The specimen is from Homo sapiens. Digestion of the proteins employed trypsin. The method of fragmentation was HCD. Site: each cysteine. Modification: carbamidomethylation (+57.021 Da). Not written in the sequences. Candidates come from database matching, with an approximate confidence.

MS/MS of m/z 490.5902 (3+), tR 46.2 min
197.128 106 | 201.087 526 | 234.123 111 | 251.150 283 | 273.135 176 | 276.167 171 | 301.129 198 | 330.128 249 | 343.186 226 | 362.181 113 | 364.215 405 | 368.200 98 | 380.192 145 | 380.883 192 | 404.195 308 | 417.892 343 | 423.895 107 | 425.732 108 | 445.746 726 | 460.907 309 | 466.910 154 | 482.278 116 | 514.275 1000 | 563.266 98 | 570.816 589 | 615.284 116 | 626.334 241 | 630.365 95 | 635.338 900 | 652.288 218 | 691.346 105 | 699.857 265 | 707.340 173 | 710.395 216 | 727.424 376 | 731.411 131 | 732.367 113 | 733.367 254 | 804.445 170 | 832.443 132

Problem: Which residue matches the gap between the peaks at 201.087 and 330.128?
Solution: The two peaks differ by 129.041; this matches glutamate (E), residue mass 129.043.

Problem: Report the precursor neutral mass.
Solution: Applying (m/z − 1.00728) × 3 yields 1468.749 Da.

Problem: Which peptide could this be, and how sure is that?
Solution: AEELHYPLGERR (confidence 99%)

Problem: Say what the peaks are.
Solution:
- 201.087: b(2)
- 251.150: internal LH
- 273.135: internal HY-28
- 301.129: internal HY
- 330.128: b(3)
- 362.181: internal ELH-18
- 364.215: y(6)^2
- 380.192: internal ELH
- 380.883: y(9)^3
- 423.895: y(10)^3
- 445.746: y(7)^2
- 466.910: y(11)^3
- 514.275: y(8)^2
- 570.816: y(9)^2
- 626.334: y(10)-18^2
- 630.365: y(5)
- 635.338: y(10)^2
- 691.346: y(11)-17^2
- 699.857: y(11)^2
- 710.395: y(6)-17
- 727.424: y(6)